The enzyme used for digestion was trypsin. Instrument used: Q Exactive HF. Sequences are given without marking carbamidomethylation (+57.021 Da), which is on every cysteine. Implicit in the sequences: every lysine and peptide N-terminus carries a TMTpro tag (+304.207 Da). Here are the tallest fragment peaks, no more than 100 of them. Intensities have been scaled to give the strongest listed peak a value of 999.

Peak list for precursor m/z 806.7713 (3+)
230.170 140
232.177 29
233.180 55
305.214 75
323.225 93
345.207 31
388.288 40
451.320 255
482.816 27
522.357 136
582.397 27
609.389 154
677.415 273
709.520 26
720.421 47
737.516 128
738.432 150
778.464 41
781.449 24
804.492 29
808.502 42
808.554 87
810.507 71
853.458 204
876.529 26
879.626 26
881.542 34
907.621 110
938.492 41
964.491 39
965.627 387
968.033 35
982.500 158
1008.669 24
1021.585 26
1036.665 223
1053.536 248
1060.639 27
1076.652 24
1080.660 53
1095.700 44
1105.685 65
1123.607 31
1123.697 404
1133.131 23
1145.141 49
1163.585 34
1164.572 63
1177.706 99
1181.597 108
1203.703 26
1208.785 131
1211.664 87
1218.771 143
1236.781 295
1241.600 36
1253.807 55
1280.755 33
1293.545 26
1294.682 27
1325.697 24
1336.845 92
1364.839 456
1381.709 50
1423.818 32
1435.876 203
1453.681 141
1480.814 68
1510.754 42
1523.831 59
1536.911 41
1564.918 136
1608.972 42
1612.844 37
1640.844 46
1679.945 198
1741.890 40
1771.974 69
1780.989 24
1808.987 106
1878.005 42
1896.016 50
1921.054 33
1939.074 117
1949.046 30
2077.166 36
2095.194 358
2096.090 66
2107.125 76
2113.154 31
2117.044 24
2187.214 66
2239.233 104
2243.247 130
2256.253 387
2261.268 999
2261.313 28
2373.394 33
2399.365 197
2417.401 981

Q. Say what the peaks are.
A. b3 965.63, y3 677.42, y1 451.32, y10 1453.68, b1 737.52, b5 1177.71, intact tag 305.21, b8 1480.81, b9 1640.84, y5 938.49, y4 778.46, b10 1741.89, a9 1612.84, y8 1241.60, a1 709.52

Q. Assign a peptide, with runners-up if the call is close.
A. KLDPDTSDCTPEK
Posterior probability: 99%
Further peaks fit a co-eluting peptide: KAVESIQAEDESAK/3 at m/z 806.46, with y2 522.36, y3 609.39, y4 738.43, b2 808.55, y5 853.46, b3 907.62, y6 982.50, b4 1036.67, y7 1053.54, b5 1123.70, y8 1181.60, b6 1236.78, y9 1294.68, b7 1364.84, y10 1381.71, b8 1435.88, y11 1510.75, b9 1564.92, b10 1679.95, b11 1808.99, b12 1896.02